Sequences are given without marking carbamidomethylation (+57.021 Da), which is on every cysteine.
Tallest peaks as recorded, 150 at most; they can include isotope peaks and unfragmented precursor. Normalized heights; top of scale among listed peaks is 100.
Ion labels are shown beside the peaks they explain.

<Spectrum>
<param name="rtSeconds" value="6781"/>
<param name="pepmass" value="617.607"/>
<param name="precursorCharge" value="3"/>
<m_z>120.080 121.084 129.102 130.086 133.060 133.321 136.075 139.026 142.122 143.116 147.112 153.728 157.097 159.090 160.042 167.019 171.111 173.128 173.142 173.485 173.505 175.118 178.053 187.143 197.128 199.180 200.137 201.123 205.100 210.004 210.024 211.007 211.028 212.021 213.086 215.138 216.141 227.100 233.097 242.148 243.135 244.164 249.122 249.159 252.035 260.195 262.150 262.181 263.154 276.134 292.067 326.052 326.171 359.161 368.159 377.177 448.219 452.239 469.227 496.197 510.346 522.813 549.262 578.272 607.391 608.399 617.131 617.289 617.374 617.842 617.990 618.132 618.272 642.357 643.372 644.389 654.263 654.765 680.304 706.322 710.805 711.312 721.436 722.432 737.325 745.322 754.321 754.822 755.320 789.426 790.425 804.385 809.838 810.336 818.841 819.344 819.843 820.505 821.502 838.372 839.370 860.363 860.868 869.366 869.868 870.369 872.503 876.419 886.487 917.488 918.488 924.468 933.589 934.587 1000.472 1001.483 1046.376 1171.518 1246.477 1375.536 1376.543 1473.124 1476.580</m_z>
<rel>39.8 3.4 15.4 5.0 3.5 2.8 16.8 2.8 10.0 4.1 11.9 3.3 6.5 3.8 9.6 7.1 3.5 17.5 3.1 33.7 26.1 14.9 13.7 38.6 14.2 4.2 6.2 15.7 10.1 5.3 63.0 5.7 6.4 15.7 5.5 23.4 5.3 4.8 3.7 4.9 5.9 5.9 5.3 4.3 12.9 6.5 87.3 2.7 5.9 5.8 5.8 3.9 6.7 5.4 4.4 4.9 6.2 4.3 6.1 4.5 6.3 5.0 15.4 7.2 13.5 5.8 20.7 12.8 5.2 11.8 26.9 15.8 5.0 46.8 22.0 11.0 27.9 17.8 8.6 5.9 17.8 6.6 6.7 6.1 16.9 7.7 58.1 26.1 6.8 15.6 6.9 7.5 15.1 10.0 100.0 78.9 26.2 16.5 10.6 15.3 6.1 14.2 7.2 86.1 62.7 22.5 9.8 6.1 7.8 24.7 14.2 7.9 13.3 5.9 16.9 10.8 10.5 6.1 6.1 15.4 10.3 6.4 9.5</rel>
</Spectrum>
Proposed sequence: no confident match

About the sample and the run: Species: Mus musculus. Proteins were proteolysed with trypsin. Fragmentation: HCD; instrument: Orbitrap Fusion Lumos.